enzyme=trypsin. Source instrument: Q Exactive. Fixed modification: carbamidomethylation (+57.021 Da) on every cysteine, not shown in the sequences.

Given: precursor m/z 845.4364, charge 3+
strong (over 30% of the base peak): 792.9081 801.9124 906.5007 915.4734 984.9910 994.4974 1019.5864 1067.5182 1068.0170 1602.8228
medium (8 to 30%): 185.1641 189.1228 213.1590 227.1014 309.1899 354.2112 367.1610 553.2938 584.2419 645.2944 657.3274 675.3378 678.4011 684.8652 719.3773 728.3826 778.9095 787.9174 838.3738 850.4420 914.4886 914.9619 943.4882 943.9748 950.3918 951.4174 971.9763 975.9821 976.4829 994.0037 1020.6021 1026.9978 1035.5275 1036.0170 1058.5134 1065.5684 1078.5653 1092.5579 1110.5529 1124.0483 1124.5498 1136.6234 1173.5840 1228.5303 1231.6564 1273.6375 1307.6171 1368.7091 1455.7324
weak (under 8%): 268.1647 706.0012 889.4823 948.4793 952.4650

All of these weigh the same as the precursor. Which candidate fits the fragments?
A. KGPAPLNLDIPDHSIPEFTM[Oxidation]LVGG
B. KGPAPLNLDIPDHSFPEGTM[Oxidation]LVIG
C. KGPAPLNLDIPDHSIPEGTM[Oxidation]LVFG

B; KGPAPLNLDIPDHSFPEGTM[Oxidation]LVIG. The number of matched b and y ions is 9 for A, 19 for B and 9 for C.

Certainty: 99%
Fragment ions: y2 (189.1228); b4 (354.2112); b7 (678.4011); b9 (906.5007); b10 (1019.5864); b12 (1231.6564); b13 (1368.7091); b13^2 (684.8652); b14 (1455.7324); b14^2 (728.3826); b15 (1602.8228); b15^2 (801.9124); b16^2 (850.4420); b17^2 (914.9619); b18^2 (943.4882); b19^2 (994.0037); b20^2 (1067.5182); b21^2 (1124.0483); b22^2 (1173.5840); b9-NH3 (889.4823); b14-H2O^2 (719.3773); b15-H2O^2 (792.9081); b19-H2O^2 (984.9910); b20-H2O^2 (1058.5134); int LV-CO (185.1641); int LV (213.1590); int PE (227.1014); int PLNLD (553.2938); int PDHSF (584.2419); b19^2 isotope (994.4974); b20^2 isotope (1068.0170); b21^2 isotope (1124.5498)